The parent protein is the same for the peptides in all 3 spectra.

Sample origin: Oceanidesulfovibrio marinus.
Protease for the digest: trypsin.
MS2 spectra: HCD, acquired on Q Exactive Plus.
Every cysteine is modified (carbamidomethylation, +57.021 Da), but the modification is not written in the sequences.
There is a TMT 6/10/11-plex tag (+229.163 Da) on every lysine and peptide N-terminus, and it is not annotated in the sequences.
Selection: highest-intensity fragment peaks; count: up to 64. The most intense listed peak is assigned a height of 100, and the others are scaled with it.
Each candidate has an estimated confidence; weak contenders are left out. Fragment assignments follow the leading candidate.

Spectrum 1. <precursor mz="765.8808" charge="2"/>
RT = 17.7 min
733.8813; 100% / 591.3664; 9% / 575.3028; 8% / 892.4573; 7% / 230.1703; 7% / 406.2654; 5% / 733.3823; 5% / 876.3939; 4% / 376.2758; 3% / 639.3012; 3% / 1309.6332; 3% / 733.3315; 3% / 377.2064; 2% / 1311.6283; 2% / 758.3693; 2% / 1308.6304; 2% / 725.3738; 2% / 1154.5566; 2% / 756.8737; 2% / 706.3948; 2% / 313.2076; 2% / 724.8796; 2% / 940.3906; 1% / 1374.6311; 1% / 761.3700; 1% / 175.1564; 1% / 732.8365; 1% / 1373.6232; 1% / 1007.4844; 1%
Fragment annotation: whole tag at 230.1703, y1 at 376.2758, b1 at 377.2064, b3-CH4SO at 575.3028, y3 at 591.3664, b3 at 639.3012, y4 at 706.3948, p-CH4SO++ at 733.8813, p-H2O++ at 756.8737, b5-CH4SO at 761.3700, b6-CH4SO at 876.3939, y6 at 892.4573, b6 at 940.3906, y7 at 1007.4844, y8 at 1154.5566
Assignment: M[Oxidation]FDGEDSQK
Confidence: almost certain, 99%
Could also be: -

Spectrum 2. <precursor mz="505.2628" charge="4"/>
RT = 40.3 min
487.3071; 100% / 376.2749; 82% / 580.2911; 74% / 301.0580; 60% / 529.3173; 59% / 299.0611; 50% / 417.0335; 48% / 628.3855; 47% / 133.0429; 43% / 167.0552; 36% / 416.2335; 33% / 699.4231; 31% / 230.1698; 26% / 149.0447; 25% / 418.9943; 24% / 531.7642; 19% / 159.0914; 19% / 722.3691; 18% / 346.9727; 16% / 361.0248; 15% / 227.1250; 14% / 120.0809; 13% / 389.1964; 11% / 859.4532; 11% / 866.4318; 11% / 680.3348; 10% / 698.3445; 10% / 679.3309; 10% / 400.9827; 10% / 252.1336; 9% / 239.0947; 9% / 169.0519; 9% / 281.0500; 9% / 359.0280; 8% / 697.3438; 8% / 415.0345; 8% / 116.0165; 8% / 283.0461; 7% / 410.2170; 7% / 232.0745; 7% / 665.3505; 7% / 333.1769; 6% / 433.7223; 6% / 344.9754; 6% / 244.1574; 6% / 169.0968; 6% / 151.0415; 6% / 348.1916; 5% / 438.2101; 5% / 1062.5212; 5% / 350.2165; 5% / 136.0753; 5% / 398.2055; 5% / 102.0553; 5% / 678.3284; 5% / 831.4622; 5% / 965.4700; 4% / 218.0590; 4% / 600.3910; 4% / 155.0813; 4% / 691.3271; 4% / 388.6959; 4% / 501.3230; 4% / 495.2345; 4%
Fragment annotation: imm. E at 102.0553, imm. C(cam) at 133.0429, int(PG) at 155.0813, imm. W at 159.0914, int(GC) at 218.0590, whole tag at 230.1698, int(AC) at 232.0745, y2-H2O++ at 244.1574, int(PPG) at 252.1336, y3++ at 333.1769, y1 at 376.2749, b2 at 416.2335, int(PPGW) at 438.2101, y2-H2O at 487.3071, int(PPGWG) at 495.2345, a3 at 501.3230, b3 at 529.3173, y7++ at 531.7642, y8++ at 580.2911, a4 at 600.3910, b4 at 628.3855, y3 at 665.3505, b5 at 699.4231, y4 at 722.3691, a6 at 831.4622, b6 at 859.4532, y6 at 965.4700, y7 at 1062.5212
Assignment: ADLVACPPGWGCEK
Confidence: almost certain, 99%
Could also be: -

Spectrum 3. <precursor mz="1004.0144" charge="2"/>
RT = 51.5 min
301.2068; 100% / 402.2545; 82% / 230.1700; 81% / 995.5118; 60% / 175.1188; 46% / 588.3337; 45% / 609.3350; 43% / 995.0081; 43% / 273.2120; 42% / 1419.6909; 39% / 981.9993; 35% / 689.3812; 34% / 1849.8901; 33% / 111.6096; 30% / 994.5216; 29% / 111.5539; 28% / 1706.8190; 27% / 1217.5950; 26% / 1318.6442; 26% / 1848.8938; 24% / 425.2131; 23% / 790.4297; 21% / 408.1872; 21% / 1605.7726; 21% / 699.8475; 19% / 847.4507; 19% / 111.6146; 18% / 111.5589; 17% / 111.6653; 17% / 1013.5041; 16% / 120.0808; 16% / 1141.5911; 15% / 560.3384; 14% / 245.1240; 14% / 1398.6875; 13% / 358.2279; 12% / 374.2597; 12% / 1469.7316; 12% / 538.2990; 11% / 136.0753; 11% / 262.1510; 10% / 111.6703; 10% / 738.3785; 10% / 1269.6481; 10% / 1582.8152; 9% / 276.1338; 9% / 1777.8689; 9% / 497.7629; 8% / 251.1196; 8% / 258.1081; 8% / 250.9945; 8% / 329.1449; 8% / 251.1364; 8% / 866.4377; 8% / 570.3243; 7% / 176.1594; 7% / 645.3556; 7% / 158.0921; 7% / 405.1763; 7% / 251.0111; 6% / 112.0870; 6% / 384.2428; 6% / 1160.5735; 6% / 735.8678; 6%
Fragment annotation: imm. R-NH3 at 112.0870, imm. F at 120.0808, imm. Y at 136.0753, y1-NH3 at 158.0921, y1 at 175.1188, whole tag at 230.1700, y2-NH3 at 245.1240, int(QE) at 258.1081, y2 at 262.1510, a1 at 273.2120, int(FQ) at 276.1338, b1 at 301.2068, int(QEA) at 329.1449, a2 at 374.2597, b2-H2O at 384.2428, b2 at 402.2545, int(FQE) at 405.1763, y3-NH3 at 408.1872, y3 at 425.2131, y4 at 538.2990, a3 at 560.3384, b3-H2O at 570.3243, b3 at 588.3337, y5 at 609.3350, b4 at 689.3812, y6 at 738.3785, b5 at 790.4297, b6 at 847.4507, y7 at 866.4377, b7 at 994.5216, p-H2O++ at 995.0081, p-H2O++ M+1 at 995.5118, y8 at 1013.5041, b8 at 1141.5911, y9 at 1160.5735, y10 at 1217.5950, b9 at 1269.6481, y11 at 1318.6442, b10 at 1398.6875, y12 at 1419.6909, b11 at 1469.7316, b12 at 1582.8152, y13 at 1605.7726, y14 at 1706.8190
Assignment: ATWTTGFFQEAIYSR
Confidence: almost certain, 99%
Could also be: -

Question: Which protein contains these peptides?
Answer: Glycine betaine/L-proline ABC transporter substrate-binding protein ProX (proX, A0A6P1ZF96).

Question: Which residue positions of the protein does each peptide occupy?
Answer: ATWTTGFFQEAIYSR (39-53), ADLVACPPGWGCEK (155-168), MFDGEDSQK (306-314).

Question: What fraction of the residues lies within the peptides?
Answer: In residues: 38 of 343, or 11%.